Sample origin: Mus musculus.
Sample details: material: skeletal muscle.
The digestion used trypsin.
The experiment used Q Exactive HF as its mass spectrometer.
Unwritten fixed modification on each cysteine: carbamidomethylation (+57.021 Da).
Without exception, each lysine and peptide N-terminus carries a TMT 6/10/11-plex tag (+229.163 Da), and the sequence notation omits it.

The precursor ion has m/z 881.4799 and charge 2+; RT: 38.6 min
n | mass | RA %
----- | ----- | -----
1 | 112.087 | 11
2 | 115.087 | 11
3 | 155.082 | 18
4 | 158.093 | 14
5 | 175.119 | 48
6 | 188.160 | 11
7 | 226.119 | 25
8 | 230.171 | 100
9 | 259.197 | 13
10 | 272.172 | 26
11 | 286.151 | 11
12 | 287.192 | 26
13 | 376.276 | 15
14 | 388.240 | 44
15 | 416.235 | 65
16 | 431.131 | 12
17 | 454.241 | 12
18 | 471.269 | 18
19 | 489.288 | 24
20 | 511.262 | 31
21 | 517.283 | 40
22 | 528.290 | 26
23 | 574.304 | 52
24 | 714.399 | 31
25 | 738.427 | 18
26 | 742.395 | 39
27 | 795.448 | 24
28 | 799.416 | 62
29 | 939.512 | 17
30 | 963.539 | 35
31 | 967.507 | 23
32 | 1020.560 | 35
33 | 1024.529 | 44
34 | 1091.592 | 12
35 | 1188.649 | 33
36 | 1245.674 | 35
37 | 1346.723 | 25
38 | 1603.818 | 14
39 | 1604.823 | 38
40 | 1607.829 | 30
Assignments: y1 at 175.119 | y5 at 471.269 | y6 at 528.290 | y8 at 738.427 | y9 at 795.448 | y11 at 963.539 | y12 at 1020.560 | y13 at 1091.592 | y14 at 1188.649 | y15 at 1245.674 | y16 at 1346.723 | b1 at 287.192 | b2 at 416.235 | b3 at 517.283 | b4 at 574.304 | b6 at 742.395 | b7 at 799.416 | b9 at 967.507 | b10 at 1024.529 | y1-NH3 at 158.093 | y3-NH3 at 286.151 | y5-NH3 at 454.241 | y6-NH3 at 511.262 | a1 at 259.197 | a2 at 388.240 | a3 at 489.288 | a6 at 714.399 | a9 at 939.512 | internal-GP at 155.082 | internal-GPA at 226.119 | R-NH3 immonium at 112.087 | cleaved tag at 230.171
Best candidate: GETGPAGPAGPIGPAGAR 99%
Modified residues: only the fixed ones
Calculated monoisotopic mass: 1760.9372 Da
Mass error: +4.5 ppm
Matched intensity: 87%
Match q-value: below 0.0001
Source protein: Collagen alpha-1(I) chain (Col1a1, P11087)
Neutral mass: 1760.945 Da